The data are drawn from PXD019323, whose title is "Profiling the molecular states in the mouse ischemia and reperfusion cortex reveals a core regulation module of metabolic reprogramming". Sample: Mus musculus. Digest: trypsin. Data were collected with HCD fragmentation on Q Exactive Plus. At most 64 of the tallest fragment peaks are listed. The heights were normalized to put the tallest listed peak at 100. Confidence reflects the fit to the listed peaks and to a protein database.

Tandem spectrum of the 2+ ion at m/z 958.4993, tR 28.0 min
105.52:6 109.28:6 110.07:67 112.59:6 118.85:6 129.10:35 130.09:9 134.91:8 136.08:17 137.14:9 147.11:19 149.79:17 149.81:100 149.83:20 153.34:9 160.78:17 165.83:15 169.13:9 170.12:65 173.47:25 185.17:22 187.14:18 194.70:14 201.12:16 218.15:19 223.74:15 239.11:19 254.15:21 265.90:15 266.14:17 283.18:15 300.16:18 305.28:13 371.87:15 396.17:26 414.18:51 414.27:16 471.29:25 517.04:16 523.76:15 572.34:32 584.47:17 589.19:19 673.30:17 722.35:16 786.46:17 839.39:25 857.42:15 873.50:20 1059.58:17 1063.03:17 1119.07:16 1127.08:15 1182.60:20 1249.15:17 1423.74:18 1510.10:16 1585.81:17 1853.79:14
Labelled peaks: y1+ +K = 147.11 | y2+ +A = 218.15 | y4+ +PV = 414.27 | y5+ +G = 471.29 | y6+ +T = 572.34 | y7+ +K[+86.0368] = 786.46 | y8+ +S = 873.50 | y9+ +W = 1059.58 | b3+ +EFH = 414.18 | b6+ +TTG = 673.30 | b8+ +LA = 857.42 | y1-H2O+ = 129.10 | y1-NH3+ = 130.09 | y2-NH3+ = 201.12 | b3-H2O+ = 396.17 | b8-H2O+ = 839.39 | internal GPV = 254.15 | imm. H = 110.07
Match: EFHTTGLAWSK[+86.0368]TGPVAK
Confidence: very likely, 90%
Modified residues: hydroxyisobutyrylation on K11
Calculated mass: 1914.9840 Da
Mass error: +0.0 ppm
Matched intensity: 37%
Bond coverage: 10 of 16
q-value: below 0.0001
From protein: Adenylyl cyclase-associated protein 1 (Cap1, P40124)
Species: Mus musculus
Order not fixed by the main ion series: E1-H3, T4-G6, L7-A8, P14-V15